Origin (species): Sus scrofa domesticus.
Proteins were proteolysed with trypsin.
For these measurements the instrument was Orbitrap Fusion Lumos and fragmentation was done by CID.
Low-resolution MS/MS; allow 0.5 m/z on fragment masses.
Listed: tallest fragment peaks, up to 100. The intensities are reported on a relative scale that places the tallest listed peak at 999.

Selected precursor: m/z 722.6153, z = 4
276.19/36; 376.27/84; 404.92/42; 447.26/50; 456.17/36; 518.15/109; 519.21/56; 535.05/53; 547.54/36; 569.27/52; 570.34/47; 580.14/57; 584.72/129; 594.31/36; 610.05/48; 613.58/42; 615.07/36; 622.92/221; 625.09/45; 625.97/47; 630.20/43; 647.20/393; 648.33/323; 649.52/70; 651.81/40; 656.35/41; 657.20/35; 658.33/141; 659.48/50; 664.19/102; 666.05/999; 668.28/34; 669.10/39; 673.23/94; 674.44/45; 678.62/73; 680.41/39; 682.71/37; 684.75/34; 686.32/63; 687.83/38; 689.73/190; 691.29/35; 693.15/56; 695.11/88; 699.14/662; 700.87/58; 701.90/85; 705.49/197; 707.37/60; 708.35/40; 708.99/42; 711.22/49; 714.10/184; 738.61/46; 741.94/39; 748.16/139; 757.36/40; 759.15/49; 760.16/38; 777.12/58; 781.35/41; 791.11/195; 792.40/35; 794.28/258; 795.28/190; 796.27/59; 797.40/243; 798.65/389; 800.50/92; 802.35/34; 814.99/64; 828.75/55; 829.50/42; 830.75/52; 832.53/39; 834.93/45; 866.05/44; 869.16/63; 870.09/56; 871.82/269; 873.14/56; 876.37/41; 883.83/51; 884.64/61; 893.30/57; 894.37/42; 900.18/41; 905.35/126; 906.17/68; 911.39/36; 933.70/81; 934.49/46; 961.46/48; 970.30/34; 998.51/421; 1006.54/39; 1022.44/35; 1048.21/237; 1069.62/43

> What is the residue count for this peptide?
It contains 23 residues.

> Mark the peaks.
y2 at 276.19, y4 at 518.15, y5 at 647.20, y6 at 794.28, y7 at 893.30, y8 at 1022.44, y11++ at 699.14, b15++ at 933.70, b15+++ at 622.92, b16+++ at 666.05, b22+++ at 905.35

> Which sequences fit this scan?
[TMT6plex]-TLLHDTDAGHLSFVEEVFENQTR, high, 95%

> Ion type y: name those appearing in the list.
y2, y4, y5, y6, y7, y8 and y11.

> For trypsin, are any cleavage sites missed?
No site was missed.